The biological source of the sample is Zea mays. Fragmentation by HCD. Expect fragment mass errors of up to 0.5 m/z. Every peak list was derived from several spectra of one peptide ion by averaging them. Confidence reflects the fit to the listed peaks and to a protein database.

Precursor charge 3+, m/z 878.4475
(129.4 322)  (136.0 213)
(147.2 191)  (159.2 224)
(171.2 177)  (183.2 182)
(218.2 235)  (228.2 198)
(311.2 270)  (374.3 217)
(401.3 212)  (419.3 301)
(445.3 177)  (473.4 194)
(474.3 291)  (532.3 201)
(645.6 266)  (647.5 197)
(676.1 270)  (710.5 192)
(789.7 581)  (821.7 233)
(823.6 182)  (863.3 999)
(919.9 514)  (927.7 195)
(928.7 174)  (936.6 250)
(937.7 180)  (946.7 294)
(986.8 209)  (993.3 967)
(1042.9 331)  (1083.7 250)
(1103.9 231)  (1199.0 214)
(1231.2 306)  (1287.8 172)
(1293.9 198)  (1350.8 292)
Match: STDDMVFIFGGLGPLHSDVSLAGVAK
Probability: 99%
Modifications: none
Elemental formula: C118H185N29O37S
Monoisotopic mass: 2632.3207 Da
Intensity explained: 70%
Bonds covered: 16 of 25
What each peak is:
(129.4 322) [y1-H2O]  (136.0 213) [unknown]
(147.2 191) [y1]  (159.2 224) [y3^2+]
(171.2 177) [b2-H2O]  (183.2 182) [unknown]
(218.2 235) [y2]  (228.2 198) [unknown]
(311.2 270) [unknown]  (374.3 217) [y4]
(401.3 212) [b4-H2O]  (419.3 301) [b4]
(445.3 177) [y5]  (473.4 194) [unknown]
(474.3 291) [unknown]  (532.3 201) [b5-H2O]
(645.6 266) [y7]  (647.5 197) [y13^2+]
(676.1 270) [y14^2+]  (710.5 192) [b14-H2O^2+]
(789.7 581) [y17^2+]  (821.7 233) [unknown]
(823.6 182) [unknown]  (863.3 999) [y18^2+]
(919.9 514) [y19^2+]  (927.7 195) [unknown]
(928.7 174) [unknown]  (936.6 250) [b18-H2O^2+]
(937.7 180) [unknown]  (946.7 294) [y10]
(986.8 209) [unknown]  (993.3 967) [y20^2+]
(1042.9 331) [y21^2+]  (1083.7 250) [y11]
(1103.9 231) [unknown]  (1199.0 214) [unknown]
(1231.2 306) [unknown]  (1287.8 172) [unknown]
(1293.9 198) [y13]  (1350.8 292) [y14]